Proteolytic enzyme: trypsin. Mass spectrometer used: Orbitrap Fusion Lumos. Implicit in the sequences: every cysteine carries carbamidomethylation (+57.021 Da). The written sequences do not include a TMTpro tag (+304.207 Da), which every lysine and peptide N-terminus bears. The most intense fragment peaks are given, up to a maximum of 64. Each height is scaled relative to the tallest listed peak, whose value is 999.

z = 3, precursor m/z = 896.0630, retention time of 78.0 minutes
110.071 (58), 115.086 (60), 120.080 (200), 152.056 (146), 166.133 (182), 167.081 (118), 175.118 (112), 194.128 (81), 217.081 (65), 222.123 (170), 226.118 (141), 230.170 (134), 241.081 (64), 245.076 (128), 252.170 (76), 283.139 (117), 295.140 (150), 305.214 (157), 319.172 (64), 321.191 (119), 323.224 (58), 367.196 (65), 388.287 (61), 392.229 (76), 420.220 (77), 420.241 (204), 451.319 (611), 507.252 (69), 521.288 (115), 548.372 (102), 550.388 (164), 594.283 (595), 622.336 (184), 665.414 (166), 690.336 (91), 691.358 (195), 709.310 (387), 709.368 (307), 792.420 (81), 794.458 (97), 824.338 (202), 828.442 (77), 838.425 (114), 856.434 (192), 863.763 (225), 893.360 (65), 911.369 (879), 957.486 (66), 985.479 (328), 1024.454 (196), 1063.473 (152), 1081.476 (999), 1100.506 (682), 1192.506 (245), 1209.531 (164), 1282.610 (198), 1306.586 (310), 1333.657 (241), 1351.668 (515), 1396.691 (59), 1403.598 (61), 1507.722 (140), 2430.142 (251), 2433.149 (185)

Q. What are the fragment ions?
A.
* 175.118 = y1
* 319.172 = y3
* 420.220 = y4
* 507.252 = y5
* 594.283 = y6
* 709.310 = y7
* 824.338 = y8
* 911.369 = y9
* 1024.454 = y10
* 1081.476 = y11
* 1209.531 = y12
* 1306.586 = y13
* 420.241 = b1
* 521.288 = b2
* 622.336 = b3
* 709.368 = b4
* 856.434 = b5
* 985.479 = b6
* 1100.506 = b7
* 893.360 = y9-H2O
* 1063.473 = y11-H2O
* 1192.506 = y12-NH3
* 691.358 = b4-H2O
* 838.425 = b5-H2O
* 1282.610 = b9-H3PO4
* 1507.722 = b11-H3PO4
* 828.442 = a5
* 957.486 = a6
* 217.081 = ED-CO internal
* 226.118 = PQ internal
* 245.076 = ED internal
* 283.139 = PQG internal
* 120.080 = immonium F
* 305.214 = intact tag

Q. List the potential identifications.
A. DTTSFEDIS[+79.9663]PQGISDDSSTGSR (99%)

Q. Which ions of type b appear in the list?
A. b1, b2, b3, b4, b5, b6 and b7.

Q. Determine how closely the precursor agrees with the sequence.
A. Theoretical m/z = 896.0611, thus error = +2.1 ppm.